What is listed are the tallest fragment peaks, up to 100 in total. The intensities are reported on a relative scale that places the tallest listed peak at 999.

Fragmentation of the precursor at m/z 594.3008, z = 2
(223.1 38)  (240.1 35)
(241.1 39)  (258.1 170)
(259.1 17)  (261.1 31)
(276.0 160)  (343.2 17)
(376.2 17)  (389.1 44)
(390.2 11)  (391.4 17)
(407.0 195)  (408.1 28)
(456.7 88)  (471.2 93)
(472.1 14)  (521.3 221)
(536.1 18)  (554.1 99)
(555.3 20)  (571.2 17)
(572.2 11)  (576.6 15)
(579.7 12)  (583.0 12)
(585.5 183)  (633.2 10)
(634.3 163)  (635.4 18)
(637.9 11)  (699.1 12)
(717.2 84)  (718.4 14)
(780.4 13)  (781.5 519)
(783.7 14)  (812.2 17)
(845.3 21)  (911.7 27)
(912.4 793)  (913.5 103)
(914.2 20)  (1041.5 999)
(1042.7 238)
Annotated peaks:
276.0	y2
407.0	y3
554.1	y4
717.2	y5
845.3	y6
471.2	b2
634.3	b3
781.5	b4
912.4	b5
1041.5	b6
258.1	y2-H2O
389.1	y3-H2O
585.5	prec-H2O^2+
390.2	y3-H2O isotope
408.1	y3 isotope
472.1	b2 isotope
555.3	y4 isotope
635.4	b3 isotope
913.5	b5 isotope
1042.7	b6 isotope
Best match: (+229.16)-LQYFMEQ
Estimated probability: 99%
Mods: a TMT 6/10/11-plex tag on the N-terminus
Molecular formula: C52[13C]4H83N10[15N]O15S
Calculated mass: 1186.5895 Da
Source protein: DNA-dependent protein kinase catalytic subunit (PRKDC, P78527)
Location: 338-344
Residues whose order the peaks leave open: none

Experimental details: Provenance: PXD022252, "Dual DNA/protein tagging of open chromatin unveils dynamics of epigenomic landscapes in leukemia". Material from Homo sapiens was analysed. Experimental condition: material: nuclear lysate; extract: streptavidin enrichment of biotin-tagged chromatin proteins. Enzymatic digestion was performed using trypsin. The measurements used LTQ Orbitrap as the mass spectrometer and CID for fragmentation. The fragment scans are low resolution (about ±0.5 m/z).